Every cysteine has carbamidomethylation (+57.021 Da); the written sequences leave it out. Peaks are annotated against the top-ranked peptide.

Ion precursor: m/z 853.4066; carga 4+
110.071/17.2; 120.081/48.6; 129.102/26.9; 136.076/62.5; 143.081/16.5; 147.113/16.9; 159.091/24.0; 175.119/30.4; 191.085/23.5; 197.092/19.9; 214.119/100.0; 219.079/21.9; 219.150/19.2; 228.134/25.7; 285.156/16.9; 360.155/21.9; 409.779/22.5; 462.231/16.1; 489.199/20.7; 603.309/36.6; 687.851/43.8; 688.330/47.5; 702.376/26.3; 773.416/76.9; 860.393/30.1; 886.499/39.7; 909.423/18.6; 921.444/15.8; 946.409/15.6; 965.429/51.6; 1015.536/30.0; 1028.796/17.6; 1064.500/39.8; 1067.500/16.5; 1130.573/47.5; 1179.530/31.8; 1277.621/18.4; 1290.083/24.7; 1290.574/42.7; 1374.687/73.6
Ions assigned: y1 at 175.119, y4 at 462.231, y6 at 688.330, y9 at 965.429, y10 at 1064.500, y11 at 1179.530, y24^2 at 1290.083, y24^3 at 860.393, y29^3 at 1028.796, b2 at 214.119, b2-17 at 197.092, int NL at 228.134, int NLG at 285.156, immonium H at 110.071, immonium F at 120.081, immonium Y at 136.076, y24^2+i at 1290.574
Top hit: VNLGAVFMPHGLGHFMGIDTHDVGGYPEGTER
Estimated confidence: 90%
Molecular formula: C151H224N42O45S2
Monoisotopic mass: 3409.5972 Da
Error: +0.0 ppm
Share of listed intensity explained: 48%
Protein: Xaa-Pro dipeptidase (DPMN_175637, A0A9D4IG83)
Neutral mass: 3409.597 Da
Order not shown by the fragments: V1-N2, G4-M8, P9-H21, G24-Y26, P27-E28, G29-E31

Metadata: Taxonomy: Dreissena rostriformis bugensis. enzyme=trypsin. Instrument for these spectra: Q Exactive HF-X.